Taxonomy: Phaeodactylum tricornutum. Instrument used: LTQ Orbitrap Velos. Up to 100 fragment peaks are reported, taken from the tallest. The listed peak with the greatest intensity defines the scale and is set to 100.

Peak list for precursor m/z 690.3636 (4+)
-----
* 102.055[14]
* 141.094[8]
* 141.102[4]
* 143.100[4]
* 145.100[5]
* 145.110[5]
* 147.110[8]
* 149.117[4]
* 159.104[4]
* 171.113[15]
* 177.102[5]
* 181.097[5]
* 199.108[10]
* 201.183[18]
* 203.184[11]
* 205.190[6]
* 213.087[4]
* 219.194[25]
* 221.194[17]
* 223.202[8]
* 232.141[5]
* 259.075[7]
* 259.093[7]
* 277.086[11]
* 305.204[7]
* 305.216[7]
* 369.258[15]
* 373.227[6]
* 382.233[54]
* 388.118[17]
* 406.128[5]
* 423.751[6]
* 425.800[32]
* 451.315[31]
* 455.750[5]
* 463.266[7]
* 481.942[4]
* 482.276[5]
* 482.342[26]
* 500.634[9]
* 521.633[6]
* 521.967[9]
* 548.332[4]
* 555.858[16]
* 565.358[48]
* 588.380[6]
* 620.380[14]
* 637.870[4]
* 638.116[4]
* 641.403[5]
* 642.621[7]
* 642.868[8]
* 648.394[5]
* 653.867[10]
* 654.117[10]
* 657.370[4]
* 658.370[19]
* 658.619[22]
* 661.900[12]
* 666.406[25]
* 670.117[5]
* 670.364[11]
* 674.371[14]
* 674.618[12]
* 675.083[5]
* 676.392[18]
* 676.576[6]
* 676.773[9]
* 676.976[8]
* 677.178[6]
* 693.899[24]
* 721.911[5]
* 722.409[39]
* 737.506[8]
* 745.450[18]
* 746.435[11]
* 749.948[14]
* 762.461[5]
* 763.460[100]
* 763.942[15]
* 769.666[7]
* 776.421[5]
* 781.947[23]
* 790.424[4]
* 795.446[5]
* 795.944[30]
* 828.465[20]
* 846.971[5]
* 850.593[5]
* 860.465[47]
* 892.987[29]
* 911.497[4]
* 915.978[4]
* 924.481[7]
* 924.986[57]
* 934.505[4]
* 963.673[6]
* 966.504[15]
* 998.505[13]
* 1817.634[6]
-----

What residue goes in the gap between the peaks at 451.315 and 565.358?
The residue mass of asparagine (N) is 114.043, which matches the gap of 114.043.

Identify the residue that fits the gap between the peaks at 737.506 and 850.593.
Subtraction gives 113.087, which matches the residue mass of leucine or isoleucine (L/I) (113.084).

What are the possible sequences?
(itraq8)-K(itraq8)ILM(ox)EM(ox)GFEEM(ox)PTNK(itraq8)
Est. probability: 99%

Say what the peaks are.
763.460 (y4), 924.986 (b10²⁺), 382.233 (y4²⁺), 565.358 (y2), 860.465 (b9²⁺), 722.409 (b7²⁺), 425.800 (b2²⁺), 451.315 (y1), 795.944 (b8²⁺), 482.342 (b3²⁺), 666.406 (y3), 693.899 (b6²⁺), 745.450 (y4-H2O), 388.118 (int. EEM(ox)-H2O), 555.858 (b4²⁺), 369.258 (b1²⁺), 171.113 (int. PT-CO), 102.055 (Imm-E), 674.371 (parent-CH4SO⁴⁺), 620.380 (b5²⁺), 998.505 (b11²⁺), 674.618 (parent-CH4SO⁴⁺ iso1), 277.086 (int. M(ox)E), 746.435 (y4-NH3), 199.108 (int. PT), 737.506 (b1), 305.216 (tag ion), 259.093 (int. EE), 259.075 (int. M(ox)E-H2O), 373.227 (y4-H2O²⁺), 963.673 (b3), 423.751 (y5-CH4SO²⁺), 648.394 (y3-H2O), 181.097 (int. PT-H2O), 850.593 (b2), 406.128 (int. EEM(ox)), 455.750 (y5²⁺), 915.978 (b10-H2O²⁺), 548.332 (y2-NH3)

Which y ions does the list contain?
y1, y2, y3, y4 and y5.

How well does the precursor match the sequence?
We calculate m/z 690.3703, so the error is -9.6 ppm.

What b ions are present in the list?
b1, b2, b3, b4, b5, b6, b7, b8, b9, b10 and b11.

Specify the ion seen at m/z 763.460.
The ion at m/z 763.460 is y4, corresponding to the last 4 residues (PTNK), charge 1+.